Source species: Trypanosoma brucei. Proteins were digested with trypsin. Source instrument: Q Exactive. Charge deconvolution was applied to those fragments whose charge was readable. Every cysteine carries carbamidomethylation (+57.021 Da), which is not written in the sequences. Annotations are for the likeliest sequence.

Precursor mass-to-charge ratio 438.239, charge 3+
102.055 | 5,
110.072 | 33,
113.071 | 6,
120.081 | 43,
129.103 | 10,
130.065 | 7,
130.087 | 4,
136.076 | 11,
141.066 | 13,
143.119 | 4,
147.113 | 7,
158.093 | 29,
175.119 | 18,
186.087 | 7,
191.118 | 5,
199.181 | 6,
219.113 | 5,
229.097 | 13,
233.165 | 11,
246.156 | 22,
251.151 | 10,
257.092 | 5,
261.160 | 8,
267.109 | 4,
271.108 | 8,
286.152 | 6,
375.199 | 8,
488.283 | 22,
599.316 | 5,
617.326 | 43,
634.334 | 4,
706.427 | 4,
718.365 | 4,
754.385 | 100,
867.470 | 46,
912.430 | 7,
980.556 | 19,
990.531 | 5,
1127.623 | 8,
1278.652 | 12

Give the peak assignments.
754.385 → y6
867.470 → y7
617.326 → y5
120.081 → F immonium
110.072 → H immonium
158.093 → a2
246.156 → y2
488.283 → y4
980.556 → y8
175.119 → y1
233.165 → internal-FL-CO
251.151 → internal-LH
1127.623 → y9
261.160 → internal-FL
375.199 → y3
186.087 → b2
599.316 → y5-H2O
102.055 → E immonium
191.118 → internal-AF-CO
219.113 → internal-AF
267.109 → internal-HE

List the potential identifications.
NAFLLHELEAR
Match confidence: 0.99

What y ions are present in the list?
y1, y2, y3, y4, y5, y6, y7, y8 and y9.

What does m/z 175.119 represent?
The peak at m/z 175.119 is y1: the last residue (R), charge 1+.

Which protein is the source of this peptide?
Uncharacterized protein (Tb09.160.2130, Q38FI0), residues 215 to 225.